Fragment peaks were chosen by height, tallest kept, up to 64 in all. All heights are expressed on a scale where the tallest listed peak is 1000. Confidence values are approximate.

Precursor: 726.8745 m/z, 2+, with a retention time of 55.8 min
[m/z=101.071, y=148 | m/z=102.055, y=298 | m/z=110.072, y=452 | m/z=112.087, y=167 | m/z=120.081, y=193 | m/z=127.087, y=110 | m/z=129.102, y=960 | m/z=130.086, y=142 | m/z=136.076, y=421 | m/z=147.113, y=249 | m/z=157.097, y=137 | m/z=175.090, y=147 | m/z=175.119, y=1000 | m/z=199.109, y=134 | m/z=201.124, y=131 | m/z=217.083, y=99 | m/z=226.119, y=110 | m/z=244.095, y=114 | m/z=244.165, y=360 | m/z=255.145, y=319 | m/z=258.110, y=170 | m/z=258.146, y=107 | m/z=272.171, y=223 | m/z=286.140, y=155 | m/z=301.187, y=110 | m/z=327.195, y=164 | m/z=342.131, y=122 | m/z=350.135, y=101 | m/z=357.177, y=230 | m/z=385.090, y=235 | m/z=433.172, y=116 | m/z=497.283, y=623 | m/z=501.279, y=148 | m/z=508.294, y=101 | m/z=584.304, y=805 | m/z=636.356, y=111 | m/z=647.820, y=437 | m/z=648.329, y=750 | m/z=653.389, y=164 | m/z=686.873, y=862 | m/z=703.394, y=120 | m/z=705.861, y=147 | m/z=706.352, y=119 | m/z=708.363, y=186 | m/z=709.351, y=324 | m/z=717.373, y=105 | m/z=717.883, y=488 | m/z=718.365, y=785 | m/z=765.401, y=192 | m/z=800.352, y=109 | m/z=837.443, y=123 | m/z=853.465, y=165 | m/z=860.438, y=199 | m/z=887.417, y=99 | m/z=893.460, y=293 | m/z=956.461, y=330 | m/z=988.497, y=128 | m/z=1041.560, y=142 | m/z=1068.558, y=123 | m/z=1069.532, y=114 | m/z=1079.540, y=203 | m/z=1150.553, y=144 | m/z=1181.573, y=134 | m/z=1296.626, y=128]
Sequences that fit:
1. VGEAWQERPGAPR (99%)
Molecular formula: C63H97N21O19; Precursor error: +5.2 ppm; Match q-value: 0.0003; Taxon: Homo sapiens; Observed mass: 1451.734 Da
Fragment annotation:
101.071  imm. Q
102.055  imm. E
112.087  imm. R-NH3
129.102  a2
157.097  b2
175.119  y1
226.119  internal-PGA
255.145  y2-NH3
258.110  internal-QE
258.146  a3
272.171  y2
286.140  b3
327.195  y6^2
357.177  b4
497.283  y5
584.304  y10^2
636.356  y6-NH3
653.389  y6
718.365  precursor-NH3^2
765.401  y7-NH3
800.352  b7
893.460  y8-NH3
956.461  b8
1079.540  y9-NH3
1181.573  b11
1296.626  y11

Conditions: Species listed for the study: Homo sapiens and Mus musculus. Digest: trypsin. Spectra from Q Exactive.